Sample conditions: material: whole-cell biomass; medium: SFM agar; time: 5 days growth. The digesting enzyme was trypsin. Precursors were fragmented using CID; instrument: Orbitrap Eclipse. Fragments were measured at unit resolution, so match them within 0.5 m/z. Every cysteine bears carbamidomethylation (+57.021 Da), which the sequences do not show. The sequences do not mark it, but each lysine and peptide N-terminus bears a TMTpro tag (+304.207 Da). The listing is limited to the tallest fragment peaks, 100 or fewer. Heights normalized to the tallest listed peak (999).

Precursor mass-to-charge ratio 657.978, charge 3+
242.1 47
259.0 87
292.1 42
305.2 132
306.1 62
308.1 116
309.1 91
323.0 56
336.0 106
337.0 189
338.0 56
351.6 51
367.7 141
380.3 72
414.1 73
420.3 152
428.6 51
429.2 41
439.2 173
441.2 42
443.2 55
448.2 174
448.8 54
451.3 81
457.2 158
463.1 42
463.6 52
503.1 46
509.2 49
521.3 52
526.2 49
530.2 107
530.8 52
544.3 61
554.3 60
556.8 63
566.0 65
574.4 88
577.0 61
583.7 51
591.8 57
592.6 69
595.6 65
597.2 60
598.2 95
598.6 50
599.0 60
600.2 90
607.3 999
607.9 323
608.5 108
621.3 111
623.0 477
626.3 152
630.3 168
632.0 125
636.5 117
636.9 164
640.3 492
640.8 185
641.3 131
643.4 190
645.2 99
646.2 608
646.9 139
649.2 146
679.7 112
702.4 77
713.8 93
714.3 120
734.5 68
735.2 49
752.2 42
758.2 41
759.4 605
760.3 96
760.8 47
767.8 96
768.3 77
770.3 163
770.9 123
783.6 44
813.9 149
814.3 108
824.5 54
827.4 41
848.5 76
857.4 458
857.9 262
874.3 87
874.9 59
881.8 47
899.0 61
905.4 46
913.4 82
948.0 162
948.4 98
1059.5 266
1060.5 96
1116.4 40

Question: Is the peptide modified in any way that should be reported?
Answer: Yes. Modification list: oxidation on M12.

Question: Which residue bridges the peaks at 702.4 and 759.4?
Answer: A gap of 57.0 fits glycine (G), residue mass 57.0.

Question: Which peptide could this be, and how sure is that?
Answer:
- DPGAGGPGPDGM(ox)GFTYR, 0.99

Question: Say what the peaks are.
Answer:
607.3: y11^2
759.4: b6
1059.5: y9
643.4: y5
448.2: b8-H2O^2
439.2: y3
457.2: b8^2
626.3: y5-NH3
420.3: b1
530.2: y9^2
760.3: b6 13C
1060.5: y9 13C
574.4: b3
913.4: b8
702.4: b5
591.8: b11^2
1116.4: y10

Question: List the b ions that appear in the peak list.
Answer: b1, b3, b5, b6, b8 and b11.

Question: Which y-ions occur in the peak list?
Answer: y3, y5, y9, y10 and y11.